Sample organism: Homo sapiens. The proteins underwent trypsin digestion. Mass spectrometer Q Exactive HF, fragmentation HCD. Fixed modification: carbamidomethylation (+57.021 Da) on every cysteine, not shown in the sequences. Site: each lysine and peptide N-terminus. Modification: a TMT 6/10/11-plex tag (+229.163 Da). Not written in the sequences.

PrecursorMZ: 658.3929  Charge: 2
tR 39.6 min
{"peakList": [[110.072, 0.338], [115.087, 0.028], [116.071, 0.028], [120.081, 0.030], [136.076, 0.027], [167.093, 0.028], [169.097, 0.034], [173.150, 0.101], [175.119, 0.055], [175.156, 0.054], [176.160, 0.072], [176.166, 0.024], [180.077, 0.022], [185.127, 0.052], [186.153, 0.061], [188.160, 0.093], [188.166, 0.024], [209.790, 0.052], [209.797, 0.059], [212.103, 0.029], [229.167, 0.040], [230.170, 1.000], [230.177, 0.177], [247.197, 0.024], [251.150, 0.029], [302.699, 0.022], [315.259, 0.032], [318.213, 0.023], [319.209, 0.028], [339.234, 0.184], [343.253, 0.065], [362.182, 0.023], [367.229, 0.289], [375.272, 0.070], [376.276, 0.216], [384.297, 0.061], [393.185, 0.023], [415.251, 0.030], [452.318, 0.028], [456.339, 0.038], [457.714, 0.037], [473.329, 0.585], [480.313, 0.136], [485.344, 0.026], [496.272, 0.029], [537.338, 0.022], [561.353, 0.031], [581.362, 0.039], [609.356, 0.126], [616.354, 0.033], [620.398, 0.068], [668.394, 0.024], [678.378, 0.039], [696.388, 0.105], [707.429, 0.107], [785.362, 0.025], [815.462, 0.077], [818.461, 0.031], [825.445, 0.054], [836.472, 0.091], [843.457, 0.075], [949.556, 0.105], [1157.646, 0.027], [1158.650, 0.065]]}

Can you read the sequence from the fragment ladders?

A precursor at m/z 658.3929 with charge 2+ means a neutral mass of 1314.771 Da.

Stepping through the y ions from the C-terminus, beginning from water plus a proton (19.018):
y1 376.276: +357.258 = K(+229.16)
y2 473.329: +97.053 = P
y3 620.398: +147.069 = F
y4 707.429: +87.031 = S
y5 836.472: +129.043 = E
y6 949.556: +113.084 = L/I
What is left from the last y ion to MH+: 366.22 = H with the terminal +229.16

b ions read from the N-terminal end; the starting point is a proton (1.007):
b1 367.229: +366.222 = H with the terminal +229.16
b2 480.313: +113.084 = L/I
b3 609.356: +129.043 = E
b4 696.388: +87.032 = S
b5 843.457: +147.069 = F
From the last b ion to the whole peptide (MH+ - H2O): 454.31 = a gap, perhaps K(+229.16) + P

The matched peptide is HLESFPK, calculated mass 1314.770 Da. The masses do not tell L from I, so that choice is not read from the ladders.

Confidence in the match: almost certain, 99%
Peak annotations: immonium H 110.072, immonium F 120.081, tag ion 230.170, a1 339.234, b1 367.229, y1 376.276, a2 452.318, y2 473.329, b2 480.313, a3 581.362, b3 609.356, y3 620.398, a4 668.394, b4-H2O 678.378, b4 696.388, y4 707.429, a5 815.462, y5-H2O 818.461, b5-H2O 825.445, y5 836.472, b5 843.457, y6 949.556